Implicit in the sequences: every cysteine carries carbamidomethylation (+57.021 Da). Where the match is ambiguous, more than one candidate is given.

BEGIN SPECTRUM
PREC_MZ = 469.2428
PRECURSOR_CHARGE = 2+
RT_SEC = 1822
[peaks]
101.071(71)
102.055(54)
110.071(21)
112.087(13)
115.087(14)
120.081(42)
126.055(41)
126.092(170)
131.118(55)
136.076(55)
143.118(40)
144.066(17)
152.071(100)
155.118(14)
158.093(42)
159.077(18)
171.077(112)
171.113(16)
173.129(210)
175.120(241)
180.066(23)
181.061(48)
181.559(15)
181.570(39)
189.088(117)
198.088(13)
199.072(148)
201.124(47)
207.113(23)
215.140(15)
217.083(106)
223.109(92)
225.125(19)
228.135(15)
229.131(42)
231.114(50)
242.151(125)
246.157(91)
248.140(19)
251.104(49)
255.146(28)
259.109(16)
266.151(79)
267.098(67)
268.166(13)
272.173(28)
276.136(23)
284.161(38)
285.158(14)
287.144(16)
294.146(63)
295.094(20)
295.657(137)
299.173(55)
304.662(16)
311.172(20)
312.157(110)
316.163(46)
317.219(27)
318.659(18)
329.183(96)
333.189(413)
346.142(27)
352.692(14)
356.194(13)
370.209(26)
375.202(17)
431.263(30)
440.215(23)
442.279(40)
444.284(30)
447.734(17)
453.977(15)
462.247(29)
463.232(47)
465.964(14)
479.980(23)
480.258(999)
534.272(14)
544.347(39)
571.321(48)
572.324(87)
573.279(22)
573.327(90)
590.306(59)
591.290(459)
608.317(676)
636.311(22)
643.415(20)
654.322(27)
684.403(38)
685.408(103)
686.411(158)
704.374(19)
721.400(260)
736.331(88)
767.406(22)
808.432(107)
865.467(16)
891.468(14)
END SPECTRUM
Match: ESLQFSAR (confidence 99%)
Molecular formula: C40H64N12O14; Calculated mass: 936.4665 Da; Precursor mass error: +4.9 ppm; Cleavages seen: 7 of 7; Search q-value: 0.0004; Observed mass: 936.471 Da; Order taken from the database: none
Assignments:
ion	m/z
y1	175.120
y2	246.157
y3	333.189
y4	480.258
y5	608.317
y5++	304.662
y6	721.400
y7	808.432
b2	217.083
y1-NH3	158.093
y2-NH3	229.131
y3-NH3	316.163
y4-H2O	462.247
y4-NH3	463.232
y5-H2O	590.306
y5-NH3	591.290
y5-H2O++	295.657
y6-NH3	704.374
y6-NH3++	352.692
b2-H2O	199.072
b3-H2O	312.157
b4-H2O	440.215
a1	102.055
a2	189.088
int(SA)	159.077
int(SL-CO)	173.129
int(SL)	201.124
int(LQ)	242.151
int(QF-CO)	248.140
int(QF)	276.136
int(SLQ-H2O)	311.172
int(SLQ)	329.183
imm Q	101.071
imm R-NH3	112.087
imm F	120.081

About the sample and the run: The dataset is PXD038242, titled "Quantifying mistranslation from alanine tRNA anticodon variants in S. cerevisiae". Taxonomy: Saccharomyces cerevisiae. Sample conditions: material: cells; medium: medium lacking leucine and uracil. The protease here was trypsin. Instrument: Orbitrap Eclipse, HCD.